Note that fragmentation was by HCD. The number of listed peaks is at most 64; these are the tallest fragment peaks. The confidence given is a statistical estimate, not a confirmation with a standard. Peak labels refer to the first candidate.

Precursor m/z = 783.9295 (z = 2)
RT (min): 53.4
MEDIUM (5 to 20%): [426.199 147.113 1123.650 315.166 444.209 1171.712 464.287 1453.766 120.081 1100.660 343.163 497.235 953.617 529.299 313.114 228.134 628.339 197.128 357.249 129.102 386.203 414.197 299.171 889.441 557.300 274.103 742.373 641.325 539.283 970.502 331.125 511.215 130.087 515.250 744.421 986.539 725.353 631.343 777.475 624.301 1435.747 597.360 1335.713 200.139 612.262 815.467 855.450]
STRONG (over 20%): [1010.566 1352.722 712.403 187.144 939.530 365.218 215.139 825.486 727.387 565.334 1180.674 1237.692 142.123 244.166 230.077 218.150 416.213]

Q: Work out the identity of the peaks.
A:
ion	m/z
immonium F	120.081
y1-H2O	129.102
y1-NH3	130.087
y1	147.113
a2	187.144
b2-H2O	197.128
y2-H2O	200.139
b2	215.139
y2	218.150
int NI	228.134
int N(+0.98)GG	230.077
int TN(+0.98)G	274.103
int LAN	299.171
int TN(+0.98)GG	331.125
int N(+0.98)GGL	343.163
y3	365.218
a5	416.213
b5-H2O	426.199
b5	444.209
y4	464.287
b6-H2O	539.283
y5	565.334
y6	712.403
b8-NH3	725.353
y14++	727.387
b8	742.373
y7	825.486
b9	855.450
y8	939.530
y9	1010.566
y10	1123.650
y11	1180.674
y12	1237.692
y13	1352.722
y14-H2O	1435.747
y14	1453.766

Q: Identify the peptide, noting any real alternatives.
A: ITN(+0.98)GGLANIFTVFAK (confident)

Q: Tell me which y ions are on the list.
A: y1, y2, y3, y4, y5, y6, y7, y8, y9, y10, y11, y12, y13 and y14.